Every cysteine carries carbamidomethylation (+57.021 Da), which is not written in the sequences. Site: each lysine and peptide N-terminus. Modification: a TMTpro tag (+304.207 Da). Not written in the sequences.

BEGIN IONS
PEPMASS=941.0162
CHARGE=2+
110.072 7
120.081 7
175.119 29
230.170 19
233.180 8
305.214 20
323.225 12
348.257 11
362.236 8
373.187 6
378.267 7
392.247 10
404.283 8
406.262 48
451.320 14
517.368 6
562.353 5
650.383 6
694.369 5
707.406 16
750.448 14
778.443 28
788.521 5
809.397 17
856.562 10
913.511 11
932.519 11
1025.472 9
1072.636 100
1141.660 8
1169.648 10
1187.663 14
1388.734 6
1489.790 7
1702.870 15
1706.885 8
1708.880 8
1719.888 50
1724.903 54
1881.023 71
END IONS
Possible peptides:
1) STSNN(+0.98)SELLSALALR, 90%
Modifications: deamidation on N5
Chemical formula: C73[13C]7H138N20[15N]2O29
Theoretical neutral mass: 1880.0176 Da
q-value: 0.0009
Taxon: Homo sapiens
Residues whose order the peaks leave open: S3-N4, S6-E7, L8-L14
Peak annotations:
y1: 175.12
cleaved tag: 305.21
b1: 392.25
b4: 694.37
b5: 809.40
y8: 856.56
b7: 1025.47
y10: 1072.64
y11-H2O: 1169.65
y11: 1187.66
y13: 1388.73
y14: 1489.79
parent: 1881.02

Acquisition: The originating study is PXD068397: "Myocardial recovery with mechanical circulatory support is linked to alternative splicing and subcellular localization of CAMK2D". Sample from Homo sapiens. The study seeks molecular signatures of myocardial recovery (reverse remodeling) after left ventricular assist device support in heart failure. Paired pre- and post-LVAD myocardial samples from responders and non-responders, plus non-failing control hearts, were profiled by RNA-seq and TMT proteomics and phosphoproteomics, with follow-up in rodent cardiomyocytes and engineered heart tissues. Digestion of the proteins employed trypsin. Spectra were acquired on Q Exactive HF-X. Peaks come from MaxQuant's processed lists, in which most multiply charged fragments are given as 1+.